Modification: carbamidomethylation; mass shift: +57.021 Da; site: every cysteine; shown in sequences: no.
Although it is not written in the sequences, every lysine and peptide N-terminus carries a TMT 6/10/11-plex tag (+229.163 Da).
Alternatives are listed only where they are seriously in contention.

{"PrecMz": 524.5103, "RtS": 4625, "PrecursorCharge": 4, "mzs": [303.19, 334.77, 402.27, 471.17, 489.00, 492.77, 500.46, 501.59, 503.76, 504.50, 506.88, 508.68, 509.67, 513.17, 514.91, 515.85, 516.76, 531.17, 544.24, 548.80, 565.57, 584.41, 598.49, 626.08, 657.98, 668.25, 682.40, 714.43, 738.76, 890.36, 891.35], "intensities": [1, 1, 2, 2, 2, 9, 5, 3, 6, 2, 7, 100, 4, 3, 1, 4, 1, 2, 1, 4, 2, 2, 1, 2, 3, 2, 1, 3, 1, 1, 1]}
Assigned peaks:
y12³⁺	492.77
y8²⁺	500.46
y4-H2O	513.17
y4	531.17
b9²⁺	657.98
b10²⁺	714.43
Putative peptide: SRM(+15.99)PYTDAM(+15.99)IHEVQR
Conf.: almost certain
Close rivals: none found
Chemical formula: C85[13C]4H144N25[15N]O28S2; Calculated monoisotopic mass: 2094.0189 Da; Error: -3.3 ppm; Backbone bonds with an ion: 5 of 14; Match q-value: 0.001; Order not shown by the fragments: S1-M3, P4-D7, A8-M9, E12-R15

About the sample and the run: Taxon: Rattus norvegicus. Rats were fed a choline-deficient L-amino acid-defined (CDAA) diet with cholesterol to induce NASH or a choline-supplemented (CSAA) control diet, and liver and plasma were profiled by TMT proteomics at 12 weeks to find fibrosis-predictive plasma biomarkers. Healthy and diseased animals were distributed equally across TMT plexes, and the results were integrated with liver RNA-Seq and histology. Enzymatic digestion was performed using trypsin. Note that the data were acquired on Orbitrap Fusion Lumos with CID fragmentation. Fragments were measured at unit resolution, so match them within 0.5 m/z.